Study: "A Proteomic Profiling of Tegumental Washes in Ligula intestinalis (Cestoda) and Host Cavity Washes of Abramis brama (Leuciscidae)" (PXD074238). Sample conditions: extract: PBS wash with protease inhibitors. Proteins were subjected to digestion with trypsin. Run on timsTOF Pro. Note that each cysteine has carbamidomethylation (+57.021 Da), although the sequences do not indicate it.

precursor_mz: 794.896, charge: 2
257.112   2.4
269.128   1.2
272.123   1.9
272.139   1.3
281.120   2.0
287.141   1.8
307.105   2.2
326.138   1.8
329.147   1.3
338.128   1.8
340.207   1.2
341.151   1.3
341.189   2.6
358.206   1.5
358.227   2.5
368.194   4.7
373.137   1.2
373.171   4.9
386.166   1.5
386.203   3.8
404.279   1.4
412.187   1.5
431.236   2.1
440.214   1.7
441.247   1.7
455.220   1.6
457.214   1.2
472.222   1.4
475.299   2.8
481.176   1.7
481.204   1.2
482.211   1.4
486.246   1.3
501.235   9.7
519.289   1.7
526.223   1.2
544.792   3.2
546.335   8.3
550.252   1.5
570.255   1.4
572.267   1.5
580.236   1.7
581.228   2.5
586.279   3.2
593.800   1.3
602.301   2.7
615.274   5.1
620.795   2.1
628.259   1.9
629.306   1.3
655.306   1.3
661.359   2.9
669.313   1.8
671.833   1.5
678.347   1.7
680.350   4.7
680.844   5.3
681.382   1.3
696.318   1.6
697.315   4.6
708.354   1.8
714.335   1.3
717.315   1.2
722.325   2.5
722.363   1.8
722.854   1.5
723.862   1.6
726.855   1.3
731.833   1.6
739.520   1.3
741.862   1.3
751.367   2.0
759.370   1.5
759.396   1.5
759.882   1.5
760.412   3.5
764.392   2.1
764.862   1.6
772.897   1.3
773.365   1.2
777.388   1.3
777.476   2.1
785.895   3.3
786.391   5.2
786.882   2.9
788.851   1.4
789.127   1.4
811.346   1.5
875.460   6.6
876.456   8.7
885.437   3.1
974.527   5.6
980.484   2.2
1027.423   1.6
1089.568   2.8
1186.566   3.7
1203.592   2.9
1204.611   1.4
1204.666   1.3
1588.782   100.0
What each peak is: 475.299 -> y4 | 546.335 -> y5 | 661.359 -> y6 | 875.460 -> y8 | 974.527 -> y9 | 544.792 -> y10^2+ | 1203.592 -> y11 | 602.301 -> y11^2+ | 680.350 -> y13^2+ | 759.370 -> y15^2+ | 386.203 -> b5 | 501.235 -> b6 | 615.274 -> b7 | 714.335 -> b8 | 1186.566 -> y11-NH3 | 671.833 -> y13-NH3^2+ | 722.363 -> y14-NH3^2+ | 269.128 -> b4-H2O | 368.194 -> b5-H2O | 697.315 -> b8-NH3 | 811.346 -> b9-H2O | 358.206 -> a5 | 785.895 -> parent-H2O^2+ | 786.391 -> parent-NH3^2+ | 1588.782 -> parent | 272.123 -> int. GVD | 329.147 -> int. VDN | 373.171 -> int. TGVD | 386.166 -> int. GVDN
Rank 1: AGTGVDNVDVDAATKR
Reliability: 99%
Not ruled out: none in contention
Formula: C64H109N21O26
Monoisotopic mass: 1587.7853 Da
Share of listed intensity explained: 60%
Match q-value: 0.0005
Stretches of unproven order: G2-T3, G4-V5, D9-V10, A13-R16